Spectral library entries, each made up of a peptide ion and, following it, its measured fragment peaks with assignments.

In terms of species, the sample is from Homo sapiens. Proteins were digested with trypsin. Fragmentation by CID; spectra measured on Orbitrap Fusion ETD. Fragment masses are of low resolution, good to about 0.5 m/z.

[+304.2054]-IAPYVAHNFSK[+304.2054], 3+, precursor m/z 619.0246
• mass=600.41, rel=1.000
• mass=601.35, rel=0.937
• mass=609.81, rel=0.834
• mass=610.32, rel=0.552
• mass=610.85, rel=0.514
• mass=609.37, rel=0.428
• mass=515.38, rel=0.279
• mass=514.40, rel=0.271
• mass=585.84, rel=0.185, ion=b8++
• mass=538.37, rel=0.184, ion=y2
• mass=462.40, rel=0.177
• mass=685.41, rel=0.175, ion=y3
• mass=799.48, rel=0.171, ion=y4
• mass=613.45, rel=0.170
• mass=776.45, rel=0.161
• mass=451.37, rel=0.159, ion=y1
• mass=528.90, rel=0.157, ion=b7++
• mass=400.24, rel=0.156, ion=y4++
• mass=919.59, rel=0.148, ion=b6
• mass=444.26, rel=0.147
• mass=608.90, rel=0.144
• mass=504.37, rel=0.137, ion=y6++
• mass=551.31, rel=0.135
• mass=586.40, rel=0.135, ion=b3
• mass=361.23, rel=0.125
• mass=775.97, rel=0.125
• mass=659.41, rel=0.125, ion=b9++
• mass=662.88, rel=0.122
• mass=418.30, rel=0.118, ion=b1
• mass=468.78, rel=0.111, ion=y5++
• mass=607.69, rel=0.106
• mass=401.22, rel=0.106
• mass=497.34, rel=0.104
• mass=425.31, rel=0.103
• mass=484.27, rel=0.101
• mass=518.32, rel=0.096
• mass=517.37, rel=0.096
• mass=848.54, rel=0.094, ion=b5
• mass=305.20, rel=0.093
• mass=516.36, rel=0.092
• mass=417.29, rel=0.092
• mass=461.28, rel=0.090, ion=a2
• mass=601.95, rel=0.087
• mass=323.19, rel=0.086
• mass=608.02, rel=0.083
• mass=551.82, rel=0.081
• mass=269.19, rel=0.081
• mass=800.46, rel=0.079, ion=y4 isotope
• mass=531.30, rel=0.079
• mass=920.59, rel=0.079, ion=b6 isotope
• mass=659.94, rel=0.078
• mass=719.88, rel=0.075, ion=y10++
• mass=540.39, rel=0.073
• mass=532.23, rel=0.071
• mass=566.86, rel=0.070
• mass=625.40, rel=0.070
• mass=559.27, rel=0.068
• mass=566.44, rel=0.068
• mass=602.35, rel=0.066
• mass=457.32, rel=0.066
• mass=750.40, rel=0.066
• mass=438.34, rel=0.065
• mass=683.82, rel=0.063, ion=y9++
• mass=567.85, rel=0.063
Posterior probability: 99%

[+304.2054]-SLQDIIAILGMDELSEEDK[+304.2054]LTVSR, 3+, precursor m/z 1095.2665
• mass=1490.81, rel=1.000
• mass=1491.30, rel=0.775
• mass=1491.79, rel=0.612
• mass=1490.33, rel=0.567
• mass=748.46, rel=0.476, ion=b4
• mass=1045.70, rel=0.457, ion=b7
• mass=504.41, rel=0.457, ion=y6++
• mass=1077.53, rel=0.403
• mass=1533.82, rel=0.388
• mass=1046.62, rel=0.339, ion=b7 isotope
• mass=1158.73, rel=0.330, ion=b8
• mass=1007.61, rel=0.311, ion=y6
• mass=1269.20, rel=0.307
• mass=1268.71, rel=0.302, ion=y20++
• mass=1078.62, rel=0.281
• mass=1534.32, rel=0.274
• mass=1533.35, rel=0.271
• mass=861.53, rel=0.270, ion=b5
• mass=974.63, rel=0.270, ion=b6
• mass=1271.87, rel=0.263, ion=b9
• mass=1100.81, rel=0.249
• mass=504.90, rel=0.240
• mass=855.49, rel=0.225, ion=y12++
• mass=855.95, rel=0.223
• mass=1083.21, rel=0.210
• mass=1467.81, rel=0.210, ion=y10
• mass=1532.85, rel=0.206
• mass=1064.10, rel=0.202
• mass=1357.33, rel=0.192
• mass=1159.70, rel=0.192, ion=b8 isotope
• mass=1572.33, rel=0.187
• mass=1400.80, rel=0.187
• mass=1084.05, rel=0.184
• mass=1047.57, rel=0.182
• mass=1225.80, rel=0.179
• mass=1060.63, rel=0.170
• mass=1269.76, rel=0.167
• mass=1447.78, rel=0.165
• mass=1275.69, rel=0.159
• mass=1357.76, rel=0.158
• mass=1386.63, rel=0.155
• mass=1534.77, rel=0.154
• mass=1386.05, rel=0.151
• mass=1390.32, rel=0.151, ion=y22++
• mass=1356.28, rel=0.150
• mass=1274.73, rel=0.148
• mass=1272.74, rel=0.146, ion=b9 isotope
• mass=1213.19, rel=0.146
• mass=1077.06, rel=0.146
• mass=1212.61, rel=0.143
• mass=1358.20, rel=0.143
• mass=1570.87, rel=0.140
• mass=1447.26, rel=0.139
• mass=1017.76, rel=0.139
• mass=1574.89, rel=0.138, ion=b12
• mass=1082.17, rel=0.135
• mass=1226.29, rel=0.134
• mass=1150.20, rel=0.133
• mass=1076.51, rel=0.129
• mass=1492.47, rel=0.125
• mass=1391.78, rel=0.124
• mass=1355.24, rel=0.120, ion=b19++
• mass=1007.09, rel=0.119, ion=y15++
• mass=1008.64, rel=0.119, ion=y6 isotope
Posterior probability: 99%

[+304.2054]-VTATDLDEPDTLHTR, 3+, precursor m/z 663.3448
• mass=427.30, rel=1.000
• mass=654.36, rel=0.641
• mass=654.82, rel=0.613
• mass=645.35, rel=0.608
• mass=653.84, rel=0.590
• mass=839.42, rel=0.531, ion=y7
• mass=469.39, rel=0.426
• mass=646.36, rel=0.296
• mass=1020.55, rel=0.291, ion=b7
• mass=420.28, rel=0.268, ion=y7++
• mass=475.76, rel=0.267, ion=y8-H2O++
• mass=792.47, rel=0.237, ion=b5
• mass=559.34, rel=0.198
• mass=1149.60, rel=0.198, ion=b8
• mass=651.61, rel=0.194
• mass=651.99, rel=0.189
• mass=655.36, rel=0.182
• mass=840.47, rel=0.180, ion=y7 isotope
• mass=404.31, rel=0.179, ion=b1
• mass=644.31, rel=0.163
• mass=420.70, rel=0.160
• mass=653.36, rel=0.150
• mass=611.38, rel=0.146
• mass=413.28, rel=0.137, ion=y3
• mass=622.86, rel=0.133
• mass=651.19, rel=0.133
• mass=560.35, rel=0.126
• mass=793.42, rel=0.123, ion=b5 isotope
• mass=323.21, rel=0.113
• mass=558.37, rel=0.112, ion=b3-H2O
• mass=905.50, rel=0.110, ion=b6
• mass=645.86, rel=0.110
• mass=1021.57, rel=0.109, ion=b7 isotope
• mass=477.22, rel=0.106
• mass=476.30, rel=0.103
• mass=548.34, rel=0.101, ion=a3
• mass=1150.62, rel=0.098, ion=b8 isotope
• mass=576.38, rel=0.095, ion=b3
• mass=426.30, rel=0.093
• mass=611.85, rel=0.091
• mass=411.32, rel=0.091
• mass=847.48, rel=0.090
• mass=610.84, rel=0.088
• mass=606.36, rel=0.084
• mass=848.43, rel=0.083
• mass=1083.48, rel=0.081, ion=y9
• mass=599.29, rel=0.079, ion=y10++
• mass=598.84, rel=0.079
• mass=602.85, rel=0.079
• mass=563.34, rel=0.078
• mass=856.98, rel=0.077, ion=b13++
• mass=652.45, rel=0.074
• mass=612.40, rel=0.073
• mass=502.34, rel=0.072
• mass=1019.56, rel=0.070
• mass=596.83, rel=0.070
• mass=627.35, rel=0.070, ion=y5
• mass=617.30, rel=0.070
• mass=637.32, rel=0.069
• mass=633.54, rel=0.069
• mass=742.47, rel=0.067
• mass=619.40, rel=0.067
• mass=648.32, rel=0.067
• mass=650.69, rel=0.065
Posterior probability: 99%